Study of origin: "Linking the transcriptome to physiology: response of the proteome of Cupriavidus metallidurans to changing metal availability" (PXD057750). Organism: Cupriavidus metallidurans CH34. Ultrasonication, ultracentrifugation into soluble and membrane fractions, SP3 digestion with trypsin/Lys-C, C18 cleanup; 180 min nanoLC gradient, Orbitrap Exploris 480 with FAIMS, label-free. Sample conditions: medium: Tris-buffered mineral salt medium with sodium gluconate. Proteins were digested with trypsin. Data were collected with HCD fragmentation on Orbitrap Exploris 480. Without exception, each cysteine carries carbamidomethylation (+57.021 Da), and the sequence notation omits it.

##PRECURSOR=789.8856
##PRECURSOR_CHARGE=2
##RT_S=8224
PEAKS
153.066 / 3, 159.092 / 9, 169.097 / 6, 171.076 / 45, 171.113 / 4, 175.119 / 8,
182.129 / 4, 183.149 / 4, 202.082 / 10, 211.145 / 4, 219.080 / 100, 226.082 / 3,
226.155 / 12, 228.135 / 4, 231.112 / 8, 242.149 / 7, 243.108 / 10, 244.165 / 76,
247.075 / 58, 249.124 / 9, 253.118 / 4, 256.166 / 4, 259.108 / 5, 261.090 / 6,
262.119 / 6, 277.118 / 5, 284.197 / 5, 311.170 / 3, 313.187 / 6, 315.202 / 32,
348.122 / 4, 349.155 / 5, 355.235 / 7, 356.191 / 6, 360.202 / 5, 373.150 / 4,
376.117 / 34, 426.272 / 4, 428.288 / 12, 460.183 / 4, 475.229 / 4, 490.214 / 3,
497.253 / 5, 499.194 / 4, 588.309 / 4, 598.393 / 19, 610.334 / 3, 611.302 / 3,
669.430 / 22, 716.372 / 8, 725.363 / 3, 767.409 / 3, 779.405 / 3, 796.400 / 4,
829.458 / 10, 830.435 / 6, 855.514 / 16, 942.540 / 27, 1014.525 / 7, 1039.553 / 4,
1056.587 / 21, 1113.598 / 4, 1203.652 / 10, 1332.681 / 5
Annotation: a2 at 219.08; y2 at 244.17; b2 at 247.08; b3 at 376.12; y3 at 315.20; y9 at 942.54; y7 at 669.43; y10 at 1056.59; y6 at 598.39; y8 at 855.51; y2-H2O at 226.16; y4 at 428.29; y11 at 1203.65; internal NS at 202.08; immonium W at 159.09; internal EF-CO at 249.12; internal AGLL at 355.24; internal AGL at 242.15; internal ME at 261.09; internal AP at 169.10; internal FN at 262.12; internal EF at 277.12; internal GLL at 284.20; internal EF-H2O at 259.11; internal GL at 171.11; a3 at 348.12; y10-NH3 at 1039.55
Interpretation: DMEFNSWAGLLAPK (99%)
Precursor mass error: +1.2 ppm | Explained intensity: 71% | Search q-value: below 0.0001 | Protein: Extra-cytoplasmic solute receptor protein (bug, Q1LBK1) | Position in protein: 250-263 | Observed mass: 1577.757 Da | Order not shown by the fragments: D1-M2, G9-L10, P13-K14
Likely also present: NQILNLTTDNANILLQIDNAR, 3+, precursor 789.76. Ions: y1 at 175.12; b2 at 243.11; b3 at 356.19; y3 at 360.20; y4 at 475.23; y5 at 588.31; y6 at 716.37; y7 at 829.46